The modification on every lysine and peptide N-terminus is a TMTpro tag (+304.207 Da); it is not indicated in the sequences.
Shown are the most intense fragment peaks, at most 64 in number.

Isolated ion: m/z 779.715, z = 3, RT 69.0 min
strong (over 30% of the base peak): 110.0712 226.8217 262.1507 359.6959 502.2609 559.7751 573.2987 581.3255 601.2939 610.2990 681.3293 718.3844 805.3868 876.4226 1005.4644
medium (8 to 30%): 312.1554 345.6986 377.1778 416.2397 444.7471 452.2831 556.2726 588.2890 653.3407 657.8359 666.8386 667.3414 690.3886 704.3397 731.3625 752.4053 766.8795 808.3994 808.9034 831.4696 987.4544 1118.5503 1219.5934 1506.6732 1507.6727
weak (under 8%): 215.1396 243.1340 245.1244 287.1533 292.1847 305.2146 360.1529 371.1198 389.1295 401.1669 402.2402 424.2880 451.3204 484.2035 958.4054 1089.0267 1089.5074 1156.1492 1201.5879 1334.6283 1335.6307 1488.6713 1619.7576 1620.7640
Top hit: FEHIGDDTLEATMPVDSR, 99%
Share of listed intensity explained: 88%
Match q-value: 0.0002
Precursor neutral mass: 2336.123 Da
Assignments: 359.6959 b3++, 262.1507 y2+, 581.3255 b2+, 559.7751 b7++, 718.3844 b3+, 601.2939 b8-H2O++, 876.4226 y8+, 573.2987 y5+, 1005.4644 y9+, 610.2990 b8++, 110.0712 immonium H, 502.2609 b6++, 805.3868 y7+, 731.3625 b10++, 704.3397 y6+, 1507.6727 y14+ iso1, 1118.5503 b7+, 1506.6732 y14+, 690.3886 a3+, 657.8359 b9-H2O++, 452.2831 b1+, 831.4696 b4+, 1219.5934 b8+, 312.1554 internal-PVD, 556.2726 y5-NH3+, 808.9034 b12-H2O++ iso1, 444.7471 b5++, 416.2397 b4++, 987.4544 y9-H2O+, 808.3994 b12-H2O++, 766.8795 b11++, 667.3414 b9++ iso1, 666.8386 b9++, 377.1778 y3+, 1335.6307 y12+ iso1, 287.1533 y5++, 1334.6283 y12+, 1620.7640 y15+ iso1, 305.2146 whole tag, 360.1529 y3-NH3+, 424.2880 a1+, 401.1669 internal-IGDD, 215.1396 internal-TL, 243.1340 internal-LE, 1488.6713 y14-H2O+, 245.1244 y2-NH3+, 389.1295 internal-GDDT, 1201.5879 b8-H2O+, 1619.7576 y15+

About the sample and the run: Digestion of the proteins employed trypsin. The instrument used was Orbitrap Fusion Lumos.